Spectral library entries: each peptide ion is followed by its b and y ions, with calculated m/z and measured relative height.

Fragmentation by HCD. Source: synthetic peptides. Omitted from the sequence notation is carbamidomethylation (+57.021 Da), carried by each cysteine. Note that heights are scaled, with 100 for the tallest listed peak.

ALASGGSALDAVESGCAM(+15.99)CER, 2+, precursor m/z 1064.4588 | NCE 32
Mz: 175.119 | y: 27 | label: y1
Mz: 185.128 | y: 65 | label: b2
Mz: 256.166 | y: 31 | label: b3
Mz: 304.162 | y: 6 | label: y2
Mz: 343.198 | y: 13 | label: b4
Mz: 400.219 | y: 7 | label: b5
Mz: 457.241 | y: 9 | label: b6
Mz: 464.192 | y: 25 | label: y3
Mz: 544.273 | y: 34 | label: b7
Mz: 611.228 | y: 12 | label: y4
Mz: 615.310 | y: 27 | label: b8
Mz: 682.265 | y: 16 | label: y5
Mz: 728.394 | y: 7 | label: b9
Mz: 842.295 | y: 12 | label: y6
Mz: 843.421 | y: 13 | label: b10
Mz: 899.317 | y: 38 | label: y7
Mz: 914.458 | y: 12 | label: b11
Mz: 936.880 | y: 4 | label: y18(2+)
Mz: 986.349 | y: 75 | label: y8
Mz: 1115.391 | y: 100 | label: y9
Mz: 1214.460 | y: 39 | label: y10
Mz: 1285.497 | y: 47 | label: y11
Mz: 1400.524 | y: 67 | label: y12
Mz: 1513.608 | y: 37 | label: y13
Mz: 1584.645 | y: 16 | label: y14
Mz: 1671.677 | y: 7 | label: y15

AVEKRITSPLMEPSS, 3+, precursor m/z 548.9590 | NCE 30
Mz: 106.050 | y: 21 | label: y1
Mz: 171.113 | y: 10 | label: b2
Mz: 193.082 | y: 10 | label: y2
Mz: 290.135 | y: 61 | label: y3
Mz: 292.679 | y: 1 | label: b5(2+)
Mz: 300.155 | y: 2 | label: b3
Mz: 399.745 | y: 1 | label: b7(2+)
Mz: 419.177 | y: 2 | label: y4
Mz: 428.250 | y: 1 | label: b4
Mz: 443.261 | y: 4 | label: b8(2+)
Mz: 491.788 | y: 5 | label: b9(2+)
Mz: 548.330 | y: 47 | label: b10(2+)
Mz: 613.850 | y: 41 | label: b11(2+)
Mz: 678.371 | y: 100 | label: b12(2+)
Mz: 697.436 | y: 2 | label: b6
Mz: 726.898 | y: 4 | label: b13(2+)
Mz: 770.414 | y: 6 | label: b14(2+)
Mz: 798.483 | y: 3 | label: b7
Mz: 885.515 | y: 4 | label: b8
Mz: 982.568 | y: 1 | label: b9
Mz: 1095.652 | y: 5 | label: b10
Mz: 1226.693 | y: 3 | label: b11
Mz: 1355.735 | y: 2 | label: b12

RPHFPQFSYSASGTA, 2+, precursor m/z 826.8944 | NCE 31
Mz: 191.103 | y: 22 | label: y2
Mz: 248.124 | y: 5 | label: y3
Mz: 254.161 | y: 100 | label: b2
Mz: 335.156 | y: 3 | label: y4
Mz: 391.220 | y: 16 | label: b3
Mz: 406.193 | y: 3 | label: y5
Mz: 455.738 | y: 16 | label: b7(2+)
Mz: 493.225 | y: 4 | label: y6
Mz: 499.254 | y: 25 | label: b8(2+)
Mz: 538.288 | y: 59 | label: b4
Mz: 580.785 | y: 10 | label: b9(2+)
Mz: 624.301 | y: 27 | label: b10(2+)
Mz: 635.341 | y: 4 | label: b5
Mz: 656.289 | y: 2 | label: y7
Mz: 659.820 | y: 10 | label: b11(2+)
Mz: 703.336 | y: 8 | label: b12(2+)
Mz: 731.847 | y: 4 | label: b13(2+)
Mz: 763.400 | y: 26 | label: b6
Mz: 782.371 | y: 3 | label: b14(2+)
Mz: 890.389 | y: 2 | label: y9
Mz: 910.468 | y: 24 | label: b7
Mz: 997.500 | y: 19 | label: b8
Mz: 1115.500 | y: 10 | label: y11
Mz: 1160.564 | y: 23 | label: b9
Mz: 1247.596 | y: 11 | label: b10
Mz: 1318.633 | y: 18 | label: b11
Mz: 1399.628 | y: 6 | label: y13
Mz: 1405.665 | y: 7 | label: b12
Mz: 1462.686 | y: 9 | label: b13

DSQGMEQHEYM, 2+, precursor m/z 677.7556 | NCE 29
Mz: 150.058 | y: 55 | label: y1
Mz: 203.066 | y: 37 | label: b2
Mz: 313.122 | y: 78 | label: y2
Mz: 331.125 | y: 15 | label: b3
Mz: 388.146 | y: 48 | label: b4
Mz: 442.164 | y: 3 | label: y3
Mz: 512.697 | y: 6 | label: y8(2+)
Mz: 519.187 | y: 9 | label: b5
Mz: 521.698 | y: 8 | label: b9(2+)
Mz: 576.726 | y: 22 | label: y9(2+)
Mz: 579.223 | y: 40 | label: y4
Mz: 603.230 | y: 4 | label: b10(2+)
Mz: 620.242 | y: 4 | label: y10(2+)
Mz: 648.229 | y: 4 | label: b6
Mz: 707.282 | y: 16 | label: y5
Mz: 776.288 | y: 1 | label: b7
Mz: 836.324 | y: 36 | label: y6
Mz: 913.347 | y: 5 | label: b8
Mz: 967.365 | y: 21 | label: y7
Mz: 1024.386 | y: 100 | label: y8
Mz: 1042.389 | y: 22 | label: b9
Mz: 1152.445 | y: 5 | label: y9
Mz: 1205.453 | y: 9 | label: b10

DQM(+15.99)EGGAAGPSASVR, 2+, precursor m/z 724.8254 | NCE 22
Mz: 175.119 | y: 9 | label: y1
Mz: 244.093 | y: 18 | label: b2
Mz: 274.187 | y: 6 | label: y2
Mz: 361.219 | y: 19 | label: y3
Mz: 391.128 | y: 22 | label: b3
Mz: 432.257 | y: 6 | label: y4
Mz: 519.289 | y: 2 | label: y5
Mz: 520.171 | y: 22 | label: b4
Mz: 577.192 | y: 10 | label: b5
Mz: 603.283 | y: 52 | label: y13(2+)
Mz: 616.341 | y: 32 | label: y6
Mz: 634.214 | y: 9 | label: b6
Mz: 667.312 | y: 6 | label: y14(2+)
Mz: 673.363 | y: 100 | label: y7
Mz: 705.251 | y: 29 | label: b7
Mz: 744.400 | y: 66 | label: y8
Mz: 776.288 | y: 40 | label: b8
Mz: 815.437 | y: 18 | label: y9
Mz: 833.309 | y: 14 | label: b9
Mz: 872.458 | y: 20 | label: y10
Mz: 929.480 | y: 43 | label: y11
Mz: 1017.394 | y: 2 | label: b11
Mz: 1058.522 | y: 26 | label: y12
Mz: 1088.431 | y: 6 | label: b12
Mz: 1175.463 | y: 1 | label: b13
Mz: 1205.558 | y: 8 | label: y13
Mz: 1274.532 | y: 2 | label: b14

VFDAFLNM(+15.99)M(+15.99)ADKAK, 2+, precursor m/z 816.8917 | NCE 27
Mz: 147.113 | y: 46 | label: y1
Mz: 218.150 | y: 40 | label: y2
Mz: 247.144 | y: 32 | label: b2
Mz: 346.245 | y: 48 | label: y3
Mz: 362.171 | y: 100 | label: b3
Mz: 433.208 | y: 77 | label: b4
Mz: 461.272 | y: 10 | label: y4
Mz: 580.277 | y: 39 | label: b5
Mz: 600.791 | y: 15 | label: y10(2+)
Mz: 636.310 | y: 57 | label: y11(2+)
Mz: 679.344 | y: 10 | label: y6
Mz: 693.361 | y: 29 | label: b6
Mz: 693.823 | y: 79 | label: y12(2+)
Mz: 767.357 | y: 43 | label: y13(2+)
Mz: 940.423 | y: 78 | label: y8
Mz: 1053.507 | y: 71 | label: y9
Mz: 1200.575 | y: 53 | label: y10
Mz: 1386.639 | y: 15 | label: y12

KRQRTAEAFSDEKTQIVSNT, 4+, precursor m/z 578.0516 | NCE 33
Mz: 120.066 | y: 53 | label: y1
Mz: 224.142 | y: 2 | label: b5(3+)
Mz: 234.108 | y: 12 | label: y2
Mz: 285.185 | y: 1 | label: b4(2+)
Mz: 285.203 | y: 1 | label: b2
Mz: 314.514 | y: 1 | label: b8(3+)
Mz: 321.140 | y: 6 | label: y3
Mz: 335.709 | y: 1 | label: b5(2+)
Mz: 363.537 | y: 1 | label: b9(3+)
Mz: 371.228 | y: 2 | label: b6(2+)
Mz: 392.548 | y: 1 | label: b10(3+)
Mz: 420.209 | y: 1 | label: y4
Mz: 430.890 | y: 1 | label: b11(3+)
Mz: 435.749 | y: 8 | label: b7(2+)
Mz: 471.267 | y: 10 | label: b8(2+)
Mz: 510.272 | y: 1 | label: y9(2+)
Mz: 516.602 | y: 3 | label: b13(3+)
Mz: 544.802 | y: 13 | label: b9(2+)
Mz: 550.285 | y: 17 | label: b14(3+)
Mz: 588.318 | y: 9 | label: b10(2+)
Mz: 592.971 | y: 31 | label: b15(3+)
Mz: 630.666 | y: 22 | label: b16(3+)
Mz: 645.831 | y: 100 | label: b11(2+)
Mz: 663.689 | y: 12 | label: b17(3+)
Mz: 692.699 | y: 5 | label: b18(3+)
Mz: 710.352 | y: 53 | label: b12(2+)
Mz: 730.714 | y: 6 | label: b19(3+)
Mz: 774.400 | y: 24 | label: b13(2+)
Mz: 824.924 | y: 3 | label: b14(2+)
Mz: 888.953 | y: 4 | label: b15(2+)
Mz: 945.495 | y: 1 | label: b16(2+)

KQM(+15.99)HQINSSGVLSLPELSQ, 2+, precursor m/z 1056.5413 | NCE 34
Mz: 147.076 | y: 26 | label: y1
Mz: 234.108 | y: 30 | label: y2
Mz: 347.193 | y: 21 | label: y3
Mz: 404.196 | y: 2 | label: b3
Mz: 476.235 | y: 3 | label: y4
Mz: 535.756 | y: 4 | label: b9(2+)
Mz: 541.255 | y: 7 | label: b4
Mz: 564.267 | y: 26 | label: b10(2+)
Mz: 573.288 | y: 100 | label: y5
Mz: 613.801 | y: 29 | label: b11(2+)
Mz: 669.314 | y: 11 | label: b5
Mz: 670.343 | y: 12 | label: b12(2+)
Mz: 686.372 | y: 10 | label: y6
Mz: 713.859 | y: 13 | label: b13(2+)
Mz: 770.401 | y: 5 | label: b14(2+)
Mz: 782.398 | y: 12 | label: b6
Mz: 883.449 | y: 2 | label: b16(2+)
Mz: 896.441 | y: 7 | label: b7
Mz: 983.473 | y: 2 | label: b8
Mz: 1070.505 | y: 2 | label: b9
Mz: 1127.526 | y: 6 | label: b10
Mz: 1226.595 | y: 8 | label: b11
Mz: 1339.679 | y: 4 | label: b12
Mz: 1426.711 | y: 2 | label: b13
Mz: 1539.795 | y: 3 | label: b14

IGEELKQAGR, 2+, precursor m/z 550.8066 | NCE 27
Mz: 171.113 | y: 9 | label: b2
Mz: 175.119 | y: 5 | label: y1
Mz: 232.140 | y: 6 | label: y2
Mz: 300.155 | y: 10 | label: b3
Mz: 303.178 | y: 11 | label: y3
Mz: 336.711 | y: 3 | label: y6(2+)
Mz: 401.233 | y: 9 | label: y7(2+)
Mz: 429.198 | y: 23 | label: b4
Mz: 431.236 | y: 31 | label: y4
Mz: 465.754 | y: 24 | label: y8(2+)
Mz: 494.265 | y: 100 | label: y9(2+)
Mz: 559.331 | y: 42 | label: y5
Mz: 670.377 | y: 4 | label: b6
Mz: 672.415 | y: 25 | label: y6
Mz: 798.436 | y: 5 | label: b7
Mz: 801.458 | y: 15 | label: y7
Mz: 869.473 | y: 3 | label: b8
Mz: 926.494 | y: 3 | label: b9
Mz: 930.500 | y: 7 | label: y8
Mz: 987.522 | y: 13 | label: y9

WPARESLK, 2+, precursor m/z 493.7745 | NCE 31
Mz: 147.113 | y: 45 | label: y1
Mz: 256.142 | y: 4 | label: b4(2+)
Mz: 260.197 | y: 6 | label: y2
Mz: 284.139 | y: 3 | label: b2
Mz: 347.229 | y: 4 | label: y3
Mz: 364.180 | y: 1 | label: b6(2+)
Mz: 400.735 | y: 77 | label: y7(2+)
Mz: 420.722 | y: 1 | label: b7(2+)
Mz: 511.278 | y: 3 | label: b4
Mz: 632.373 | y: 3 | label: y5
Mz: 640.320 | y: 4 | label: b5
Mz: 703.410 | y: 25 | label: y6
Mz: 727.352 | y: 8 | label: b6
Mz: 800.462 | y: 100 | label: y7
Mz: 840.436 | y: 19 | label: b7